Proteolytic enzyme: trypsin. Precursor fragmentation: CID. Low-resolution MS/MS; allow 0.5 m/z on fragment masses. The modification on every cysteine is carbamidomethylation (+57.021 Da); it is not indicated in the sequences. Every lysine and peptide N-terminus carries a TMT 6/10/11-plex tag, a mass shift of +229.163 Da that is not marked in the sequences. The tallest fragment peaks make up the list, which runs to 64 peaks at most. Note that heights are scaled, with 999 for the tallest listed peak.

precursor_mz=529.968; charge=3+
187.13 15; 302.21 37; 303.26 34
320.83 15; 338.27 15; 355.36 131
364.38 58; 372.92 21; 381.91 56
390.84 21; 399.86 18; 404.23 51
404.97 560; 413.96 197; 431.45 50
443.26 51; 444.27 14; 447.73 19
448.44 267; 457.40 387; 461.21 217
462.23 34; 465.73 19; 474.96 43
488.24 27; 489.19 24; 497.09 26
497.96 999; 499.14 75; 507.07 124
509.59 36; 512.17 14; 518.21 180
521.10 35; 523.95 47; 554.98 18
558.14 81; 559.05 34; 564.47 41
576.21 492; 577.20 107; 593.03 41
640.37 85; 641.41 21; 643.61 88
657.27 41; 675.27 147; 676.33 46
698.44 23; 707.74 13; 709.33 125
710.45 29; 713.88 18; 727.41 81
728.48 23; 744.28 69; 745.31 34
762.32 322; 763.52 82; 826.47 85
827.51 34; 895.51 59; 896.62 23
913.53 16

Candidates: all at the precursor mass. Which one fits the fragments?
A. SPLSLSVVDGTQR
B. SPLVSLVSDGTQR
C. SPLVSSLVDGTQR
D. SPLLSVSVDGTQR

D.

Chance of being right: 0.99
Interpreted peaks: 497.96 = b8-H2O++, 404.97 = b6-H2O++, 576.21 = y5, 457.40 = b7++, 762.32 = y7, 448.44 = b7-H2O++, 461.21 = y4, 413.96 = b6++, 675.27 = y6, 709.33 = b5-H2O, 507.07 = b8++, 577.20 = y5 M+1, 643.61 = b11++, 640.37 = b4, 826.47 = b6, 558.14 = y5-H2O, 727.41 = b5, 744.28 = y7-H2O, 895.51 = b7-H2O, 443.26 = y4-H2O, 404.23 = y3, 676.33 = y6 M+1, 564.47 = b9++, 657.27 = y6-H2O, 827.51 = b6 M+1, 462.23 = y4 M+1, 559.05 = y5-H2O M+1, 710.45 = b5-H2O M+1, 728.48 = b5 M+1, 896.62 = b7-H2O M+1, 641.41 = b4 M+1, 913.53 = b7, 444.27 = y4-H2O M+1